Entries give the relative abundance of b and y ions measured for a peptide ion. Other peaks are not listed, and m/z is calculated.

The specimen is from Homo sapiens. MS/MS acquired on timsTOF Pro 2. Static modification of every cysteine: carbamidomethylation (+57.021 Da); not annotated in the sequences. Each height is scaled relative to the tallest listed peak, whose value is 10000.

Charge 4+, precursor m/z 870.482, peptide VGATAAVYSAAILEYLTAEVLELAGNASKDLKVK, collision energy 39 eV
1000.075 [10000] [y19++] 471.256 [9341] [b6] 686.893 [8687] [y13++] 893.009 [7896] [y17++] 602.387 [7236] [y5] 487.360 [7104] [y4] 1075.578 [6577] [b12] 1059.616 [5923] [y10]
329.182 [5527] [b4] 1372.779 [5527] [y13] 943.533 [5396] [y18++] 743.435 [5000] [y14++] 817.514 [4343] [y7] 857.491 [4080] [y16++] 1485.864 [3684] [y14] 1202.670 [3289] [y22++]
1146.128 [2896] [y21++] 1259.212 [2896] [y23++] 888.551 [1974] [y8] 570.325 [1448] [b7] 1081.607 [1448] [y20++] 1130.653 [1448] [y11] 1480.768 [1448] [b15] 820.420 [1316] [b9]

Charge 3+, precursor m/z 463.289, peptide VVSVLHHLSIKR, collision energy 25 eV
377.240 [10000] [y6++] 753.473 [8848] [y6] 595.362 [6025] [y10++] 445.770 [4871] [y7++] 503.330 [4744] [y4] 502.312 [3076] [y8++] 644.896 [1410] [y11++] 616.414 [1282] [y5]
890.532 [1282] [y7]

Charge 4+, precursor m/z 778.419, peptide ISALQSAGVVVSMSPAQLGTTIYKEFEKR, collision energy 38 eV
418.735 [10000] [y6++] 728.394 [9316] [b8] 1112.631 [8354] [b12] 827.462 [7808] [b9] 934.499 [7671] [y16++] 686.367 [7397] [y11++] 1000.020 [7124] [y17++] 579.325 [6714] [y4]
303.214 [6577] [y2] 432.257 [6577] [y3] 600.335 [6577] [b6] 999.526 [5889] [y7] 513.303 [5752] [b5] 1043.536 [5752] [y18++] 1484.811 [5752] [y12] 1025.599 [5342] [b11]
806.938 [5205] [y13++] 742.909 [3972] [y12++] 607.332 [3699] [y9++] 842.457 [3425] [y14++] 1112.610 [3425] [y8] 1093.070 [3289] [y19++] 1142.604 [3152] [y20++] 385.245 [3013] [b4]
1371.727 [3013] [y11] 926.531 [2876] [b10] 1404.728 [2876] [b27++] 671.372 [1370] [b7] 890.983 [1370] [y15++] 1314.705 [1370] [y10]

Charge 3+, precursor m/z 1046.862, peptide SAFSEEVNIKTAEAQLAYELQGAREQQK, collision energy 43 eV
651.262 [10000] [b6] 750.330 [9785] [b7] 1533.802 [9785] [y13] 1195.127 [9150] [y21++] 393.177 [8936] [b4] 1041.505 [7021] [b19++] 864.373 [5747] [b8] 1098.047 [5747] [b20++]
1186.617 [5747] [y10] 1309.183 [5317] [y23++] 1368.677 [5317] [b25++] 759.411 [5107] [y6] 816.432 [5107] [y7] 1373.704 [4893] [y24++] 1206.600 [4680] [b11] 1081.564 [4468] [y19++]
1417.220 [4468] [y25++] 306.145 [2340] [b3] 1162.076 [2128] [b21++]

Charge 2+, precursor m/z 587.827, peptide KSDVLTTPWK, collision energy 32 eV
1046.552 [10000] [y9] 745.424 [9121] [y6] 959.520 [7896] [y8] 430.245 [6841] [y3] 1028.541 [6665] [b9] 333.192 [4912] [y2] 531.293 [4211] [y4] 644.361 [2106] [b6]

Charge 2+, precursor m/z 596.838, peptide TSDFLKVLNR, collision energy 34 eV
501.314 [10000] [y4] 451.182 [9897] [b4] 742.493 [8555] [y6] 629.409 [5981] [y5] 402.246 [3298] [y3] 304.114 [2783] [b3] 889.562 [2783] [y7] 791.430 [2578] [b7]
564.266 [2371] [b5] 692.361 [2371] [b6] 1004.589 [2268] [y8] 1091.621 [2166] [y9]

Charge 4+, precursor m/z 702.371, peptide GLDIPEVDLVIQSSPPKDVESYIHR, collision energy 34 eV
670.852 [10000] [y11++] 286.140 [7583] [b3] 1340.696 [4026] [y11] 588.325 [3423] [y4] 984.531 [3088] [y17++] 402.704 [3020] [y6++] 714.367 [2686] [y12++] 425.262 [1946] [y3]
1156.100 [1744] [y20++] 1091.579 [1611] [y19++] 757.884 [1544] [y13++] 952.504 [1544] [b18++] 675.357 [1410] [y5] 1292.710 [1410] [b12] 1042.045 [1343] [y18++] 804.400 [872] [y6]
496.277 [739] [b5] 622.325 [739] [y10++] 724.388 [739] [b7] 821.913 [739] [y14++] 1427.728 [739] [y12] 1018.495 [671] [y8] 1514.760 [671] [y13]

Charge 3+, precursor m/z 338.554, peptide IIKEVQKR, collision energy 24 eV
659.383 [10000] [y5] 431.272 [7158] [y3] 355.270 [5264] [b3] 530.341 [2632] [y4] 303.214 [1368] [y2] 787.478 [1158] [y6]

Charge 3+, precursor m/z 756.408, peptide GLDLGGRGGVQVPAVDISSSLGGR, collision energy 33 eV
579.809 [10000] [y12++] 555.307 [7051] [b12++] 663.342 [5610] [y7] 1158.611 [4641] [y12] 1109.606 [4531] [b12] 505.773 [4280] [b11++] 286.140 [3311] [b3] 639.352 [3167] [b14++]
891.453 [3167] [y9] 1010.538 [2986] [b11] 402.246 [2842] [y4] 629.344 [2446] [y13++] 489.278 [2266] [y5] 603.833 [1979] [b13++] 576.310 [1942] [y6] 289.162 [1798] [y3]
1049.056 [1798] [y22++] 1061.559 [1798] [y11] 399.224 [1691] [b4] 746.399 [1691] [b16++] 935.000 [1691] [y20++] 990.521 [1619] [y10] 688.886 [1475] [b15++] 991.543 [1475] [y21++]
882.479 [1439] [b10] 669.368 [1367] [b7] 776.426 [1295] [y8] 1257.680 [935] [y13] 1491.791 [935] [b16] 441.743 [828] [b10++] 802.941 [828] [b17++] 783.411 [792] [b9]
1277.696 [720] [b14] 726.389 [396] [b8]

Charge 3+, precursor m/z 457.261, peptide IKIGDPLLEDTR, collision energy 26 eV
369.231 [10000] [b7++] 520.236 [8638] [y4] 422.232 [8335] [y7++] 633.320 [7881] [y5] 527.319 [6665] [b5] 746.404 [5908] [y6] 276.167 [5605] [y2] 355.270 [3333] [b3]
391.194 [3333] [y3] 843.457 [3333] [y7] 624.372 [1818] [b6] 737.456 [1818] [b7]

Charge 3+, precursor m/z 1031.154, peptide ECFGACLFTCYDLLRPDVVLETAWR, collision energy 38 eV
593.317 [10000] [y10++] 494.170 [9819] [b4] 671.367 [9463] [y11++] 1127.570 [9463] [y18++] 437.149 [8394] [b3] 1328.156 [6606] [y22++] 1184.112 [5894] [y19++] 1185.626 [4822] [y10]
1054.036 [4285] [y17++] 985.391 [3928] [b8] 290.081 [3750] [b2] 1264.127 [3572] [y20++] 838.322 [2142] [b7] 565.208 [1964] [b5] 1003.512 [1964] [y16++] 1299.646 [1786] [y21++]
1401.691 [1786] [y23++]

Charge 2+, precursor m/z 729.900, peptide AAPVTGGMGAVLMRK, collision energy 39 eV
646.407 [10000] [y5] 1120.597 [8164] [y11] 240.134 [6938] [b3] 685.334 [5815] [b8] 717.444 [5103] [y6] 774.465 [4795] [y7] 1019.549 [4795] [y10] 547.338 [4490] [y4]
339.203 [4082] [b4] 554.293 [3877] [b7] 440.250 [2449] [b5] 497.272 [2245] [b6] 1219.665 [2142] [y12] 905.506 [1327] [y8] 434.254 [1122] [y3] 962.527 [1122] [y9]
1316.718 [1021] [y13]

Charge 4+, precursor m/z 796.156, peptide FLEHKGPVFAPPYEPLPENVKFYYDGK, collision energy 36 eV
742.390 [10000] [b13++] 911.980 [10000] [b16++] 1133.563 [7812] [y9] 1126.604 [7344] [b10] 563.806 [5938] [b10++] 785.401 [5938] [y13++] 510.263 [5781] [y8++] 612.332 [5781] [b11++]
680.333 [5625] [y11++] 482.225 [5469] [y4] 908.499 [4844] [b8] 1223.657 [4062] [b11] 528.287 [3906] [b9++] 806.912 [3750] [b14++] 792.356 [3438] [y6] 655.356 [3281] [b5]
1028.507 [3281] [y17++] 454.753 [2031] [b8++] 1359.658 [1719] [y11] 979.980 [1562] [y16++]

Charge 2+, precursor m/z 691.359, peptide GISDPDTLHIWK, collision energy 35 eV
258.145 [10000] [b3] 797.467 [7002] [y6] 1009.547 [6875] [y8] 373.172 [5625] [b4] 1049.526 [5376] [b10] 446.276 [5249] [y3] 333.192 [5000] [y2] 583.335 [4875] [y4]
1211.605 [4875] [y10] 1124.573 [3625] [y9] 912.494 [2749] [y7] 936.442 [1500] [b9] 696.419 [1375] [y5]